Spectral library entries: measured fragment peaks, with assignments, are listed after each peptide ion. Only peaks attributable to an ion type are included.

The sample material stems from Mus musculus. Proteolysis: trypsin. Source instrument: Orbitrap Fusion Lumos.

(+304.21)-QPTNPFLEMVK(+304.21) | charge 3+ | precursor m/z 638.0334
  120.080   31.6 "Imm-F"
  305.214   30.7 "tag ion"
  358.212   3.3 "int PFL"
  433.272   43.3 "b1"
  451.319   100.0 "y1"
  487.255   7.0 "int PFLE"
  502.334   11.6 "a2"
  550.387   27.7 "y2"
  613.362   14.2 "b3-H2O"
  631.374   11.2 "b3"
  681.427   13.1 "y3"
  727.404   21.4 "b4-H2O"
  731.404   6.9 "y10-H2O^2"
  745.415   73.0 "b4"
  810.470   11.6 "y4"
  842.468   12.0 "b5"
  923.554   6.5 "y5"
  989.535   12.3 "b6"
Confidence: very strong

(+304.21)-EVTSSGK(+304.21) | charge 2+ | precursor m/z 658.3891
  305.214   69.1 "tag ion"
  406.263   23.8 "a1"
  434.257   58.4 "b1"
  451.319   100.0 "y1"
  508.341   16.0 "y2"
  533.324   22.0 "b2"
  634.373   22.7 "b3"
  682.404   17.1 "y4"
  783.452   19.1 "y5"
Confidence: strong

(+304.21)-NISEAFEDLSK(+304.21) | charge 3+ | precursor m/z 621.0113
  120.081   35.4 "Imm-F"
  305.214   17.6 "tag ion"
  392.145   5.8 "int FED"
  419.257   13.1 "b1"
  451.319   100.0 "y1"
  504.346   2.9 "a2"
  532.341   23.9 "b2"
  538.351   39.4 "y2"
  601.362   7.8 "b3-H2O"
  619.372   9.7 "b3"
  651.434   6.9 "y3"
  720.420   5.5 "a4"
  748.414   33.8 "b4"
  766.461   8.2 "y4"
  791.456   3.0 "a5"
  819.451   37.8 "b5"
  895.504   3.7 "y5"
  966.519   4.2 "b6"
  1210.587   6.0 "b8"
Confidence: very strong

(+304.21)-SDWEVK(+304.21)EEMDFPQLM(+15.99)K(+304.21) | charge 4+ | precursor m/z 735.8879
  120.080   32.2 "Imm-F"
  159.091   7.7 "Imm-W"
  198.123   7.0 "int PQ-CO"
  226.118   29.9 "int PQ"
  305.214   36.7 "tag ion"
  339.202   7.5 "int PQL"
  356.222   3.2 "y3^2"
  373.187   2.9 "int FPQ"
  392.245   6.5 "b1"
  451.319   69.9 "y1"
  507.272   32.2 "b2"
  532.375   3.3 "int VK(+304.21)"
  534.356   40.4 "y2-CH4SO"
  562.351   8.1 "int K(+304.21)E"
  598.354   25.0 "y2"
  647.440   31.7 "y3-CH4SO"
  661.419   4.0 "int EVK(+304.21)"
  691.394   6.0 "int K(+304.21)EE"
  693.348   16.7 "b3"
  711.437   23.5 "y3"
  732.901   3.1 "b7-H2O^2"
  790.465   4.5 "int EVK(+304.21)E"
  822.394   50.6 "b4"
  839.495   3.5 "y4"
  872.551   9.1 "y5-CH4SO"
  921.462   11.9 "b5"
  936.548   23.0 "y5"
  1335.750   3.9 "b6-H2O"
  1353.763   45.6 "b6"
  1482.804   23.5 "b7"
  1611.846   28.3 "b8"
  1742.888   7.1 "b9"
  1839.904   13.7 "b10-H2O"
  1857.913   100.0 "b10"
  1976.990   12.7 "a11"
  2004.983   14.9 "b11"
Confidence: very strong